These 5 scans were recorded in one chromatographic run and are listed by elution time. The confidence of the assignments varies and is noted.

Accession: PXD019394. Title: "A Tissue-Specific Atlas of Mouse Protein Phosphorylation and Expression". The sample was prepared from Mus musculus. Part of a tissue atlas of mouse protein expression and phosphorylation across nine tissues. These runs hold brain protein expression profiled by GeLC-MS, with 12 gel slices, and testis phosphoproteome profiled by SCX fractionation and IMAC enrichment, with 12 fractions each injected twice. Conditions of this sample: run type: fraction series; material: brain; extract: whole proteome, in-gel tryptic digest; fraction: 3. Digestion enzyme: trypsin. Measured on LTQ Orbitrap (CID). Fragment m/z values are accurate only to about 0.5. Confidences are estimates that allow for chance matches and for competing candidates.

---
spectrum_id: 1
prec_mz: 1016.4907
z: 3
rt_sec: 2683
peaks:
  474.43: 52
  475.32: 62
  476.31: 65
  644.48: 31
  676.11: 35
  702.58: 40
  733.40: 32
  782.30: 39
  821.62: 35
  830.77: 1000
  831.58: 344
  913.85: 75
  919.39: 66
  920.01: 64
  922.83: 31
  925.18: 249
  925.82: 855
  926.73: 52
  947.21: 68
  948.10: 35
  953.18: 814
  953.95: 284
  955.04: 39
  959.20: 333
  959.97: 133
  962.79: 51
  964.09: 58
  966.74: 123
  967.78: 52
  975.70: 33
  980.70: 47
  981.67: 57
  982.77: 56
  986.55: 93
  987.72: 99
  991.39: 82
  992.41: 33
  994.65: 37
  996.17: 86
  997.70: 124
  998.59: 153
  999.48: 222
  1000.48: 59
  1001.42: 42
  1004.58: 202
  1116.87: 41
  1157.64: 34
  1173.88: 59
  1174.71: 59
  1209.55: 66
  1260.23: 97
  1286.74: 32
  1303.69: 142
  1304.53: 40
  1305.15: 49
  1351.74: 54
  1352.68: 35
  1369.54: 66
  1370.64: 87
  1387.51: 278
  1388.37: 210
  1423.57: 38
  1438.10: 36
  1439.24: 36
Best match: ATTPASTANSDVSAIPPDTPSKEDN[+0.9840]EGFVK
Certainty: 75%
What each peak is:
y15²⁺: 830.77
y27³⁺: 925.82
y28³⁺: 959.20
y27²⁺ or b15: 1387.51
b11-H2O: 999.48
y25²⁺: 1303.69
y18²⁺: 966.74
y24²⁺: 1260.23
b15-NH3: 1370.64
b21²⁺: 991.39
y23²⁺: 1209.55
y12: 1351.74
y28²⁺: 1438.10
y12+i: 1352.68

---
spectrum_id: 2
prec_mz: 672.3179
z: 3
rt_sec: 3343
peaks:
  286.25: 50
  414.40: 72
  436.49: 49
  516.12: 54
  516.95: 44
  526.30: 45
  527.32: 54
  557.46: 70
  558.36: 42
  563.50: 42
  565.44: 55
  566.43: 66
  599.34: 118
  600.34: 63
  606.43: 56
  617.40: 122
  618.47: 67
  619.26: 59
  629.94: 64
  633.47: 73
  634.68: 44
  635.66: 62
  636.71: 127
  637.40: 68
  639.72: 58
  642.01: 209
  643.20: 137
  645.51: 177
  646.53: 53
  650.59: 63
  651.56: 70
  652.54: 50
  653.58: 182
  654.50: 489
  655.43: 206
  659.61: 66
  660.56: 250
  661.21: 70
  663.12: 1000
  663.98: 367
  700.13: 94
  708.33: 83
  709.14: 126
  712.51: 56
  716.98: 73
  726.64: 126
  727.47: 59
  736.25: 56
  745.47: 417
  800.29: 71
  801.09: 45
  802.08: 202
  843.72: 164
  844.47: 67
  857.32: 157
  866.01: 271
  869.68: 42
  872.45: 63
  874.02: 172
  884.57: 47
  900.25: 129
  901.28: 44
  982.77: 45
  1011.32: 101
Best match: IHLYDLETGTC[+57.0215]IYM[+15.9949]NR
Certainty: 99%
Modified residues: carbamidomethylation on C11 and oxidation on M14
Molecular formula: C87H135N23O28S2
Theoretical neutral mass: 2013.9288 Da
What each peak is:
y14-H2O²⁺: 874.02
b12²⁺: 709.14
y4: 599.34
b12-H2O²⁺: 700.13
y9²⁺: 566.43
y6: 872.45
b4: 527.32
b7: 884.57

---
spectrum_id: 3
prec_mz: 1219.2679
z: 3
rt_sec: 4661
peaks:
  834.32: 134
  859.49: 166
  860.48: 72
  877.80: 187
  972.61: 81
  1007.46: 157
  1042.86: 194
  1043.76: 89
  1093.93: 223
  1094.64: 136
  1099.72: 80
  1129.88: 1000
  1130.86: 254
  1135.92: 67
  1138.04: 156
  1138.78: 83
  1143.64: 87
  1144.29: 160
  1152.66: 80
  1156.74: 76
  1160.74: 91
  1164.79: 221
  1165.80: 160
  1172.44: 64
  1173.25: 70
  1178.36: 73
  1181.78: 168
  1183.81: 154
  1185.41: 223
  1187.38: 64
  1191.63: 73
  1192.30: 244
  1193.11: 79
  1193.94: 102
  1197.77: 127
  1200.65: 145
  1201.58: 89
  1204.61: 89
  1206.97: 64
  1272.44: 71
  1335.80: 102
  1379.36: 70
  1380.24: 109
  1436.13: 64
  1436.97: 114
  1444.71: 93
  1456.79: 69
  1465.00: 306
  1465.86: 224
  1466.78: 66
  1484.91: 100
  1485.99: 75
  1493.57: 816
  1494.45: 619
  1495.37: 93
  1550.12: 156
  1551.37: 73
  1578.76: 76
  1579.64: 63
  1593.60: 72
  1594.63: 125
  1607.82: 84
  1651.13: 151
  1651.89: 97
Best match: LLQDSLGGNSQTIMIAC[+57.0215]VSPSDRDFMETLN[+0.9840]TLK
Certainty: 35%
What each peak is:
y27²⁺: 1493.57
y26²⁺: 1465.00
y18²⁺: 1042.86
y32³⁺: 1181.78
y17²⁺: 1007.46
y28²⁺: 1550.12
y30²⁺: 1651.13
y25²⁺: 1436.97
y19²⁺: 1099.72
y22²⁺: 1272.44

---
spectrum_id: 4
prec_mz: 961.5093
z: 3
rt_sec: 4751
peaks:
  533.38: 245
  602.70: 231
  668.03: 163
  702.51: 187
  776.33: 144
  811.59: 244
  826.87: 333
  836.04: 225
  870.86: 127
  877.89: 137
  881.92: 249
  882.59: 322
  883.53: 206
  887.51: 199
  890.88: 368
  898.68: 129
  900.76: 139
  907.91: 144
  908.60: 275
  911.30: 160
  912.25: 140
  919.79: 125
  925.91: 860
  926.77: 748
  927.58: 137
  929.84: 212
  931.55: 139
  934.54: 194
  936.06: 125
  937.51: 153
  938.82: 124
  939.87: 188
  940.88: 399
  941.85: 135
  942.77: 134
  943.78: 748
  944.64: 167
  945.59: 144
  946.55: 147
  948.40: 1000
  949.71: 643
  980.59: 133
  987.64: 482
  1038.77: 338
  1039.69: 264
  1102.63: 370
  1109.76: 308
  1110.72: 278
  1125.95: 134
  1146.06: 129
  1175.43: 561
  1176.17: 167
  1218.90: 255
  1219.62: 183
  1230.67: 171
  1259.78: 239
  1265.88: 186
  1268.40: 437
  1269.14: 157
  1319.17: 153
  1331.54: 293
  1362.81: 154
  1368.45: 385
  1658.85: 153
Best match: RPLIDQ[+0.9840]VVQTALSETQDPEEVSVTVK
Certainty: 40%
Next best: RPLIDQVVQ[+0.9840]TALSETQDPEEVSVTVK [35%]
What each peak is under the best match:
b17²⁺: 948.40
b21²⁺: 1175.43
y9: 987.64
y10: 1102.63
b16²⁺: 890.88
b15²⁺: 826.87
y5: 533.38
b23-H2O²⁺: 1259.78
y11: 1230.67
b24²⁺: 1319.17

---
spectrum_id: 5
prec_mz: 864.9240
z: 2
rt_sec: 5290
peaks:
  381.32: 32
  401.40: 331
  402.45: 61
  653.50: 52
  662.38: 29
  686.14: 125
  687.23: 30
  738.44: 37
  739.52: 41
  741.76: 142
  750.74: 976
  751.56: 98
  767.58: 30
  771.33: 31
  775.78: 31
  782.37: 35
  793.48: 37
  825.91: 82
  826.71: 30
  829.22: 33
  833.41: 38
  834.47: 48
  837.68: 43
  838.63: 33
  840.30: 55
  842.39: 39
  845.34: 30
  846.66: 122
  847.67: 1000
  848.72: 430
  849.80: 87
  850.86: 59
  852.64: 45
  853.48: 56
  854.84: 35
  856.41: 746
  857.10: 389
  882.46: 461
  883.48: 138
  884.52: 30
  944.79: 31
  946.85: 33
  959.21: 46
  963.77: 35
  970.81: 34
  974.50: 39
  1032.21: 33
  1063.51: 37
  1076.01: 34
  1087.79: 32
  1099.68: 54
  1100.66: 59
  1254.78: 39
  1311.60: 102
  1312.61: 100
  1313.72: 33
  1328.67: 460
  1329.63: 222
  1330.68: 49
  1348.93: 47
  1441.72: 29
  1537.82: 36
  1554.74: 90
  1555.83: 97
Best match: NDEVSSLDAFLDLIR + a sodium ion in place of a proton (+21.982 Da) (site open)
Certainty: 90%
Species: Mus musculus
What each peak is:
y7: 847.67
precursor-H2O²⁺: 856.41
b8: 882.46
b12: 1328.67
y7+i: 848.72
y3: 401.40
b12+i: 1329.63
b8+i: 883.48
b12-NH3: 1311.60
b12-NH3+i: 1312.61
b14+i: 1555.83
b14: 1554.74
y3+i: 402.45
b10: 1100.66
y12: 1348.93
b14-NH3: 1537.82
b3: 381.32
b13: 1441.72